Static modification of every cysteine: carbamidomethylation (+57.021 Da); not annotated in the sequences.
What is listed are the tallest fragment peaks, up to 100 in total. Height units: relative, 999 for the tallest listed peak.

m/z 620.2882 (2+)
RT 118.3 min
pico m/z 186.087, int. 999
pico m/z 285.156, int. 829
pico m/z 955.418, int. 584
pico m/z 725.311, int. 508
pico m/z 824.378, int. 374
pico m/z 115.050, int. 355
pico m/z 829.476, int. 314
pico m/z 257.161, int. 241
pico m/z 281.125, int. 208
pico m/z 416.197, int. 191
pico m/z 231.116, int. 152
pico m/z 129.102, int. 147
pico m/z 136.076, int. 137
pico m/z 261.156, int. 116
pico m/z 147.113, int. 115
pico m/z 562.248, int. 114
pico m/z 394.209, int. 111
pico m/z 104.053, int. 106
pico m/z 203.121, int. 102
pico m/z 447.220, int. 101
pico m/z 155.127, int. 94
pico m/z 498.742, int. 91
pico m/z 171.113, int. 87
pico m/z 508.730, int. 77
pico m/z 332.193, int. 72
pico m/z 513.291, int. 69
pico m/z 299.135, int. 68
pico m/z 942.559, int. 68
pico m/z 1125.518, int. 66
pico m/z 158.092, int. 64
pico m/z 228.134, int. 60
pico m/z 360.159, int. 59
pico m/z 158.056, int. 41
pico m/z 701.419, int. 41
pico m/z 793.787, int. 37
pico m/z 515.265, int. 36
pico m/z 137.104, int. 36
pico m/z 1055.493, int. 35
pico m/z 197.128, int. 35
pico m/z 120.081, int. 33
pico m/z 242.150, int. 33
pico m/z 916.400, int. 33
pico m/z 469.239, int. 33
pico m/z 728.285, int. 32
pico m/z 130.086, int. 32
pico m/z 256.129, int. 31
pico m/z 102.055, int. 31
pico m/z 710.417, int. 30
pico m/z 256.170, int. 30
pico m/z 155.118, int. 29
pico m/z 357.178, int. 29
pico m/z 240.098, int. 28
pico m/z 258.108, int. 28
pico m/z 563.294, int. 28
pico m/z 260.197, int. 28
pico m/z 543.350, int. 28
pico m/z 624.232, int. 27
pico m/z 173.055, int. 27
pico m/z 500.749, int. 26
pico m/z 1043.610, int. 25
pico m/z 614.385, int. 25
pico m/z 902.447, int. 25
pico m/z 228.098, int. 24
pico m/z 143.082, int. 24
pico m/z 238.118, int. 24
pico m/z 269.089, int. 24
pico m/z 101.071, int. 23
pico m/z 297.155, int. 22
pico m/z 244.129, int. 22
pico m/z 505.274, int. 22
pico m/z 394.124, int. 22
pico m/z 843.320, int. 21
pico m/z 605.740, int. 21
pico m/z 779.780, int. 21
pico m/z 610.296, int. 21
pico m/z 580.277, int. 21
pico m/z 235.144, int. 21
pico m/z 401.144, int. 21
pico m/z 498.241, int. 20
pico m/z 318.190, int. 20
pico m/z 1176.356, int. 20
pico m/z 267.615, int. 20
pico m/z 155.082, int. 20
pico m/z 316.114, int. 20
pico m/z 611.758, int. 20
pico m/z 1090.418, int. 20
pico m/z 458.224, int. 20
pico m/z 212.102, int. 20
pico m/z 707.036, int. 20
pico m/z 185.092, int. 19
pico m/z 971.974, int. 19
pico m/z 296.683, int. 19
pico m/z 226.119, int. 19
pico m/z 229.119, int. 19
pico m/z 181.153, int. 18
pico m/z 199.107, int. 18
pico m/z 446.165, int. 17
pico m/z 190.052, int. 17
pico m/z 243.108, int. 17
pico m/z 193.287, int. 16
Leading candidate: (carb)-AAVMVYDDANK, firm
Modified residues: carbamylation on the N-terminus; Molecular formula: C52H82N14O19S; Calculated mass: 1238.5601 Da; Precursor mass error: +1.4 ppm; Matched intensity: 66%; Cleavages seen: 10 of 10; Neutral mass: 1238.562 Da
Peak identities:
104.053,imm. M
115.050,b1
129.102,y1-H2O
130.086,y1-NH3
136.076,imm. Y
147.113,y1
158.092,a2
171.113,internal AV
186.087,b2
203.121,internal VM-CO
231.116,internal VM
244.129,y2-NH3
257.161,a3
261.156,y2
285.156,b3
332.193,y3
394.124,internal YDD
416.197,b4
447.220,y4
515.265,b5
562.248,y5
725.311,y6
824.378,y7
955.418,y8
1125.518,y10

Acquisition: The sample material stems from Homo sapiens. Conditions of this sample: material: cells; strain: 143B.TK- and its rho0 derivative (mixed); method: SILAC labelling, Q Exactive; silac mix: rho0 cells versus parental 143B.TK- cells. The digesting enzyme was trypsin. Fragment ions were generated by HCD.